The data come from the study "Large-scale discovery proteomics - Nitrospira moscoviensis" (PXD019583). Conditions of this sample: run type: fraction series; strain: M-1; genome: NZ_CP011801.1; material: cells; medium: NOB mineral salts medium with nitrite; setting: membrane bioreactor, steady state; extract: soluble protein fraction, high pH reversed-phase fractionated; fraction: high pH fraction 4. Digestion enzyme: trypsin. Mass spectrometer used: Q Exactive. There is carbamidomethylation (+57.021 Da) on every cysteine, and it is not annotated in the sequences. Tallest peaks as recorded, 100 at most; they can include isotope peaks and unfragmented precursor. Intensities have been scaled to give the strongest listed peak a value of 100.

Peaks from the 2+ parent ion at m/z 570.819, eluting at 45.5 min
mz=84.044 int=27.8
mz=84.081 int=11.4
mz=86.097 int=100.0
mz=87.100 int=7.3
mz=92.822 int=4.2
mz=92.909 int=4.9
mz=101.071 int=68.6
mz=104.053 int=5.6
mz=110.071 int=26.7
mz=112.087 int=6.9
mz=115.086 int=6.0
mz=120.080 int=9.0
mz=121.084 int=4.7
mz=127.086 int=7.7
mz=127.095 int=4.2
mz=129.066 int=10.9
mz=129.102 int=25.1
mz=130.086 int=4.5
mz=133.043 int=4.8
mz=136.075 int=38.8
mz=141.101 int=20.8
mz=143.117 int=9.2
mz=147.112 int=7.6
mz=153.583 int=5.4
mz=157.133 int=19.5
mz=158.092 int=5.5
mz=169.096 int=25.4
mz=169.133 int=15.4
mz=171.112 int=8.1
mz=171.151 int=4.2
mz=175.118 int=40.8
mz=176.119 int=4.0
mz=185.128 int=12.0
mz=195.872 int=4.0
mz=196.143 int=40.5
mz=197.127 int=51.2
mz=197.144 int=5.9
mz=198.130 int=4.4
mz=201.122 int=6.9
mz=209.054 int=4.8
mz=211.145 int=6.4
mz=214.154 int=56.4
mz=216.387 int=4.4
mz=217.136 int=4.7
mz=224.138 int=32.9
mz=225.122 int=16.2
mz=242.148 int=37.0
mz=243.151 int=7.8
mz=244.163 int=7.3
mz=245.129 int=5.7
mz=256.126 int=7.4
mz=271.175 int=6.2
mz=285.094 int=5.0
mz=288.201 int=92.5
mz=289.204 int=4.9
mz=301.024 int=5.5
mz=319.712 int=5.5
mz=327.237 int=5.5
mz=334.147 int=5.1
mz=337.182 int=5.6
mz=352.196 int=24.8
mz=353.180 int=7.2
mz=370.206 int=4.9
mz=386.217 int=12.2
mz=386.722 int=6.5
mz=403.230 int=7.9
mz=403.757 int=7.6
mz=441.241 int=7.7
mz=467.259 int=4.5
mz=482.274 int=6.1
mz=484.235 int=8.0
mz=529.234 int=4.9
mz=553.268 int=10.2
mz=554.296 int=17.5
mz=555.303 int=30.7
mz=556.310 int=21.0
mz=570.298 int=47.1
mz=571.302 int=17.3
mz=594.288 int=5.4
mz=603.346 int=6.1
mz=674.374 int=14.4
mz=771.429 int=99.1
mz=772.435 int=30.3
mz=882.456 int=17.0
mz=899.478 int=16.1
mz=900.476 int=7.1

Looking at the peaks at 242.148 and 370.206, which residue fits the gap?
A residue mass of 128.059, that of glutamine (Q), matches the observed gap of 128.058.

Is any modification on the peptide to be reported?
No, none.

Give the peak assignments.
imm. L/I at 86.097 | y7 at 771.429 | y2 at 288.201 | a1 at 101.071 | a2 at 214.154 | y1 at 175.118 | b2 at 242.148 | b2-H2O at 224.138 | y7 13C at 772.435 | imm. Q-NH3 at 84.044 | int. PA at 169.096 | b3-H2O at 352.196 | int. PA-CO at 141.101 | y8-NH3 at 882.456 | b2-NH3 at 225.122 | y8 at 899.478 | y6 at 674.374 | y7^2 at 386.217 | int. PASLD at 484.235 | y3 at 403.230 | b2 13C at 243.151 | y8-H2O^2 at 441.241 | int. PAS at 256.126 | imm. L/I 13C at 87.100 | b3-NH3 at 353.180 | y8 13C at 900.476 | int. SL at 201.122 | imm. R-NH3 at 112.087 | y7^2 13C at 386.722 | y2-NH3 at 271.175 | y5 at 603.346 | y1-NH3 at 158.092 | y2 13C at 289.204 | b3 at 370.206 | b4 at 467.259 | y1 13C at 176.119

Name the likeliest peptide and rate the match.
1. QIQPASLDLR (confident)